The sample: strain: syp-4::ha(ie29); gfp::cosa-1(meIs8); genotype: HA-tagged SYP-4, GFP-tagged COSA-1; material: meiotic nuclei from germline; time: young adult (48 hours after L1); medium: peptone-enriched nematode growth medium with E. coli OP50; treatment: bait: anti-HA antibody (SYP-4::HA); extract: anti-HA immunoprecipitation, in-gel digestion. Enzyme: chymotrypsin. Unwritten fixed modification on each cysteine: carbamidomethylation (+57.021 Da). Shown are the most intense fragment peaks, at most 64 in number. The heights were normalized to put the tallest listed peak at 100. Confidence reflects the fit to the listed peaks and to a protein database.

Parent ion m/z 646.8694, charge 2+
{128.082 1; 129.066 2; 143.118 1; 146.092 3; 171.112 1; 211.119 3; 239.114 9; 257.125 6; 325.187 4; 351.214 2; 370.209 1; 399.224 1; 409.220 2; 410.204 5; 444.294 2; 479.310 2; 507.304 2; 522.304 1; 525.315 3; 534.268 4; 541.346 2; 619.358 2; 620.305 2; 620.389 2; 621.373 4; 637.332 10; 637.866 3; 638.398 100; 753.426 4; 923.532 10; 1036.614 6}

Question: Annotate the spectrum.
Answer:
mz,ion
444.29,y4
541.35,y5
638.40,y6
753.43,y7
923.53,y9
1036.61,y10
257.13,b2
370.21,b3
621.37,y6-NH3
239.11,b2-H2O
409.22,b4-H2O
410.20,b4-NH3
522.30,b5-H2O
637.33,b6-H2O
637.87,precursor-H2O++
143.12,internal IG-CO
171.11,internal IG
351.21,internal PPR
399.22,internal IGID
507.30,internal PPRGV

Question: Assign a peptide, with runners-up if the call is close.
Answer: QQIGIDPPRGVL
Match probability: 99%
Not ruled out: none close

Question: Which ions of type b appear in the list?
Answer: b2 and b3.